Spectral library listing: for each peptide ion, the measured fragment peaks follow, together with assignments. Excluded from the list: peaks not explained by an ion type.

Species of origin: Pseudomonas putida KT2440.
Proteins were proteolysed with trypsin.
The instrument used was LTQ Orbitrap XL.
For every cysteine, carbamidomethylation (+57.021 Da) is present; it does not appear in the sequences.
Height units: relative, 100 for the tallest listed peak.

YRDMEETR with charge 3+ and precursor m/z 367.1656
[
84.0449,31.8 (imm. E-H2O)
102.0553,58.0 (imm. E)
104.0530,46.4 (imm. M)
136.0755,53.1 (imm. Y)
175.1187,52.3 (y1)
218.1029,23.7 (b3²⁺)
276.1664,83.1 (y2)
387.2000,8.9 (y3-H2O)
405.2074,58.8 (y3)
435.1983,100.0 (b3)
459.7082,7.9 (y7-H2O²⁺)
516.2391,26.4 (y4-H2O)
534.2524,24.3 (y4)
566.2359,36.0 (b4)
]
Estimated probability: 99%